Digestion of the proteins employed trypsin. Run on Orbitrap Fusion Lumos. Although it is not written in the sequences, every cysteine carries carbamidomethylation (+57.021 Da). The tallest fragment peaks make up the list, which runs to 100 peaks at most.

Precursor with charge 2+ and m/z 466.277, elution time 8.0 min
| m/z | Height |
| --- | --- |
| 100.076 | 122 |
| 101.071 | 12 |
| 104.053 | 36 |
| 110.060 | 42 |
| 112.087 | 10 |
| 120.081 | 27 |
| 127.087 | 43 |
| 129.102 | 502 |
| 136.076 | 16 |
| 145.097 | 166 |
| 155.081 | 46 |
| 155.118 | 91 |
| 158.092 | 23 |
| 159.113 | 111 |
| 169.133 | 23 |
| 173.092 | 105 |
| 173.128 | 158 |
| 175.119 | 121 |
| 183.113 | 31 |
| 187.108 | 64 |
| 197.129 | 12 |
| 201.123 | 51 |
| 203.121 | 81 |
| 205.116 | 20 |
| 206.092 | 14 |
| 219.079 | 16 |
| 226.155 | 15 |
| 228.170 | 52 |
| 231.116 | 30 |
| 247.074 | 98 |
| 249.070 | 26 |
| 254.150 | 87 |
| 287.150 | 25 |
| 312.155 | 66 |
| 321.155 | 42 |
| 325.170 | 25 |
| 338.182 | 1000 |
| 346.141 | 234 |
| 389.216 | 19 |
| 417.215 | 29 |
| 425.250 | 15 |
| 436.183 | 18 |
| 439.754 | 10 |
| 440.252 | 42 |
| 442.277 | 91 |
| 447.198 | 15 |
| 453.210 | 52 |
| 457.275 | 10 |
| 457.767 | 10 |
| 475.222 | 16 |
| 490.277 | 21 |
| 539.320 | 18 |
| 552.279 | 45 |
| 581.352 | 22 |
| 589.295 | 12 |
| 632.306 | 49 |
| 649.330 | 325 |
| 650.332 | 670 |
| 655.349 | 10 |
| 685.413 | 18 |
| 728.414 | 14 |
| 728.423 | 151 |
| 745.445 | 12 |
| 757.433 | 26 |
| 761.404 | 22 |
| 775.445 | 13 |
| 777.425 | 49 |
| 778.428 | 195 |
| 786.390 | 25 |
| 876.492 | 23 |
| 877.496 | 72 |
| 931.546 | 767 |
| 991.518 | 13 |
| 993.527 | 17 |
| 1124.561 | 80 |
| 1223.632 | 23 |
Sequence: LSHKKYR (60%); alternatively anything else (40%)
Precursor neutral mass: 930.539 Da
Peaks accounted for: Imm-R-NH3 = 112.087; Imm-Y = 136.076; y1-NH3 = 158.092; a2 = 173.128; y1 = 175.119; b2-H2O = 183.113; b2 = 201.123; y2-NH3 = 321.155; b3 = 338.182; precursor-H2O²⁺ = 457.275; precursor-NH3²⁺ = 457.767; b6 = 757.433; precursor = 931.546